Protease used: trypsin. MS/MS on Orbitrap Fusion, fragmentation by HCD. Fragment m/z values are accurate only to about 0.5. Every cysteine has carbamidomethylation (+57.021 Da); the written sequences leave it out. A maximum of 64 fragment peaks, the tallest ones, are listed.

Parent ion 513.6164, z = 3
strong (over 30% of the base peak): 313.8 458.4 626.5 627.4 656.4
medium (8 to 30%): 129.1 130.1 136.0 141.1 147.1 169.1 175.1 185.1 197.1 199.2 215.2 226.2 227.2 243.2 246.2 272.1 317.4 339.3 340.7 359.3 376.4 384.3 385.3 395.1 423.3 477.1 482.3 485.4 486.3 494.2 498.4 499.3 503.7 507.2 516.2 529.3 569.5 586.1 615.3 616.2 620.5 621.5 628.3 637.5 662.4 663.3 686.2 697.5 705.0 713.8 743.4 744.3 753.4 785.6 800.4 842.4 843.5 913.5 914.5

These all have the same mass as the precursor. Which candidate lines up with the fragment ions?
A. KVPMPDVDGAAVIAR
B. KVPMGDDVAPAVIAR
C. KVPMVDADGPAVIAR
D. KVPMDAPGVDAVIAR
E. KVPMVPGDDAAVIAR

B, i.e. KVPMGDDVAPAVIAR.

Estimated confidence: 0.99
Ions assigned:
175.1  y1+
246.2  y2+
313.8  y6++
359.3  y3+
458.4  y4+
529.3  y5+
626.5  y6+
627.4  y6+ iso1
656.4  y13++
697.5  y7+
743.4  b7+
744.3  b7+ iso1
842.4  b8+
843.5  b8+ iso1
913.5  b9+